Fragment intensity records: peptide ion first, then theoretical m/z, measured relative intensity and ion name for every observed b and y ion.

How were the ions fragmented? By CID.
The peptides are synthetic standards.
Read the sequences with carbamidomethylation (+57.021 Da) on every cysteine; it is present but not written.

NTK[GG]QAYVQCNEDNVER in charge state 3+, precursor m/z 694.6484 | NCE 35
216.098 ; intensité 3 (b2),
304.162 ; intensité 17 (y2),
403.230 ; intensité 8 (y3),
410.701 ; intensité 3 (b6 2+),
438.196 ; intensité 7 (y7 2+),
458.236 ; intensité 17 (b3),
460.235 ; intensité 10 (b7 2+),
517.273 ; intensité 13 (y4),
518.212 ; intensité 32 (y8 2+),
524.265 ; intensité 12 (b8 2+),
582.241 ; intensité 80 (y9 2+),
586.294 ; intensité 15 (b4),
604.280 ; intensité 12 (b9 2+),
632.300 ; intensité 100 (y5),
657.331 ; intensité 25 (b5),
661.301 ; intensité 11 (b10 2+),
713.307 ; intensité 30 (y11 2+),
725.823 ; intensité 16 (b11 2+),
748.825 ; intensité 33 (y12 2+),
761.342 ; intensité 18 (y6),
783.336 ; intensité 6 (b12 2+),
812.855 ; intensité 36 (y13 2+),
820.395 ; intensité 31 (b6),
840.358 ; intensité 6 (b13 2+),
875.385 ; intensité 30 (y7),
889.892 ; intensité 13 (b14 2+),
919.463 ; intensité 70 (b7),
933.924 ; intensité 91 (y14 2+),
954.413 ; intensité 8 (b15 2+),
984.447 ; intensité 3 (y15 2+),
1035.416 ; intensité 39 (y8),
1047.522 ; intensité 13 (b8),
1163.475 ; intensité 13 (y9),
1207.552 ; intensité 2 (b9)

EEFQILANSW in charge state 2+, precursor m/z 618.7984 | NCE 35
205.097 ; intensité 10 (y1),
259.092 ; intensité 1 (b2),
292.129 ; intensité 12 (y2),
406.161 ; intensité 19 (b3),
477.209 ; intensité 74 (y4),
534.219 ; intensité 12 (b4),
590.293 ; intensité 99 (y5),
647.304 ; intensité 47 (b5),
703.377 ; intensité 11 (y6),
760.388 ; intensité 100 (b6),
831.425 ; intensité 40 (b7),
945.468 ; intensité 7 (b8),
978.504 ; intensité 1 (y8),
1032.500 ; intensité 16 (b9),
1107.547 ; intensité 5 (y9)

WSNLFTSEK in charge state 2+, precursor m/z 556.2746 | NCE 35
274.119 ; intensité 24 (b2),
276.155 ; intensité 9 (y2),
362.697 ; intensité 3 (y6 2+),
363.187 ; intensité 26 (y3),
388.162 ; intensité 11 (b3),
419.719 ; intensité 5 (y7 2+),
463.235 ; intensité 20 (y8 2+),
464.235 ; intensité 58 (y4),
501.246 ; intensité 24 (b4),
611.304 ; intensité 74 (y5),
648.314 ; intensité 11 (b5),
724.388 ; intensité 35 (y6),
749.362 ; intensité 11 (b6),
836.394 ; intensité 3 (b7),
838.430 ; intensité 100 (y7),
925.463 ; intensité 45 (y8),
965.436 ; intensité 8 (b8)